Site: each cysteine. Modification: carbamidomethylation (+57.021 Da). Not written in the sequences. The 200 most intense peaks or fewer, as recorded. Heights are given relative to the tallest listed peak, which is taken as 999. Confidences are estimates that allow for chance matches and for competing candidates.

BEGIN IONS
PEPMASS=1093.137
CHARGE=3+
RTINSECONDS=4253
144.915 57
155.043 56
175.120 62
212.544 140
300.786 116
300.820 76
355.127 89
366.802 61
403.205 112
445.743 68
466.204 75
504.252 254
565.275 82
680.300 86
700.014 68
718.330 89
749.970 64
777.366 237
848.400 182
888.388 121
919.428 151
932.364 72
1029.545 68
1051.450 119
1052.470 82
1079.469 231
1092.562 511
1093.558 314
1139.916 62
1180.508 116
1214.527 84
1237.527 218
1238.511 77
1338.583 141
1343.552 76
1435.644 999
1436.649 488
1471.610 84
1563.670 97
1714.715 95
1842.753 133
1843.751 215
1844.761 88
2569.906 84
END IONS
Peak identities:
| m/z | ion |
|---|---|
| 175.120 | y1 |
| 403.205 | y4 |
| 466.204 | b5 |
| 504.252 | y5 |
| 565.275 | b6 |
| 680.300 | b7 |
| 718.330 | y14 2+ |
| 777.366 | y7 |
| 848.400 | y8 |
| 888.388 | b9 |
| 919.428 | y9 |
| 1051.450 | b10 |
| 1079.469 | y10 |
| 1180.508 | y11 |
| 1214.527 | b11 |
| 1237.527 | y12 |
| 1338.583 | y13 |
| 1343.552 | b12 |
| 1435.644 | y14 |
| 1436.649 | y14 M+1 |
| 1471.610 | b13 |
| 1563.670 | y15 |
| 1714.715 | b15 |
| 1842.753 | b16 |
| 1843.751 | b16 M+1 |
| 1844.761 | b16 M+2 |
Top candidate: AADAHVDAHYYEQNEQPTGTCAACITGGNR (near certain)
Modified residues: only the fixed ones | Elemental formula: C134H201N43O50S2 | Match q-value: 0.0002 | Protein's organism: Rattus norvegicus | Neutral mass: 3276.389 Da

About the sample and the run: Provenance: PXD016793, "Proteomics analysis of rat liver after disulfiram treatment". The sample was taken from Rattus norvegicus. The sample: strain: Sprague-Dawley; material: liver; treatment: none (standard diet alone); dose: 0 mg/kg body weight; medium: standard diet; time: 12 weeks. Digestion protease: trypsin. Fragmentation by HCD; spectra measured on Q Exactive.